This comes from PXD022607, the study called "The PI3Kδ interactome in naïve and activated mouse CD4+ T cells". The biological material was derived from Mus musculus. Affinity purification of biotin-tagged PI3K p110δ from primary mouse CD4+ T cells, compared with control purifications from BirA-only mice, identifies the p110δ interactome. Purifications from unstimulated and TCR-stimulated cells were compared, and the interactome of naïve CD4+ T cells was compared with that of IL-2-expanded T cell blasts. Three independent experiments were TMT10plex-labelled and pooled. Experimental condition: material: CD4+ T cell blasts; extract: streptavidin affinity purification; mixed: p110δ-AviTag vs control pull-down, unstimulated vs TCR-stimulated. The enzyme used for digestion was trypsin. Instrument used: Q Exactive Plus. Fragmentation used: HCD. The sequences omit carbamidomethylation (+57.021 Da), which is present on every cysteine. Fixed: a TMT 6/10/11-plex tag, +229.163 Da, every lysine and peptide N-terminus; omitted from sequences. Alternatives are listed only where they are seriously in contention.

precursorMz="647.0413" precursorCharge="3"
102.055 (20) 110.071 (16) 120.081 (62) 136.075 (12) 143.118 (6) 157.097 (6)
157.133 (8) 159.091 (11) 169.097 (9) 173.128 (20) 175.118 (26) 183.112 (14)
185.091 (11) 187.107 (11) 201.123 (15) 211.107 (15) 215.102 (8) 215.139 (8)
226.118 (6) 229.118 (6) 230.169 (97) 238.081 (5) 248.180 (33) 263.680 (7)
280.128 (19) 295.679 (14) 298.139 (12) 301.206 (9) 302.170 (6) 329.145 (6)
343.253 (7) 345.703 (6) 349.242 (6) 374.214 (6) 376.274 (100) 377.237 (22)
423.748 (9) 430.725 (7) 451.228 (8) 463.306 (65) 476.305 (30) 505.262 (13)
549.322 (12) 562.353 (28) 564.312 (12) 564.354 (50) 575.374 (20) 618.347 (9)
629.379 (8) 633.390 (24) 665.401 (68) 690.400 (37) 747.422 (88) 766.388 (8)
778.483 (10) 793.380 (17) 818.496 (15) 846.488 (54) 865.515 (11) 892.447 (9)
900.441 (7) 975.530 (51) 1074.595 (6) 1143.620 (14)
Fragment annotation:
* 376.274 = y1
* 463.306 = y2
* 564.354 = y3
* 665.401 = y4
* 778.483 = y5
* 865.515 = y6
* 377.237 = b1
* 476.305 = b2
* 575.374 = b3
* 690.400 = b4
* 747.422 = b5
* 846.488 = b6
* 975.530 = b7
* 1074.595 = b8
* 1143.620 = b9-H2O
* 349.242 = a1
* 818.496 = a6
* 157.097 = GV internal
* 169.097 = VS-H2O internal
* 173.128 = SI-CO internal
* 183.112 = SI-H2O internal
* 187.107 = VS internal
* 201.123 = SI internal
* 211.107 = VE-H2O internal
* 215.102 = VD internal
* 215.139 = IT internal
* 229.118 = VE internal
* 302.170 = SIT internal
* 102.055 = imm(E)
* 120.081 = imm(F)
* 230.169 = whole tag
Best candidate: FVVDGVEVSITTSK
Confidence: 99%
Other candidates: none
Calculated monoisotopic mass: 1938.1079 Da
Precursor error: -3.0 ppm
Intensity explained: 71%
Bonds covered: 13 of 13
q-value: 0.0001
Order taken from the database: none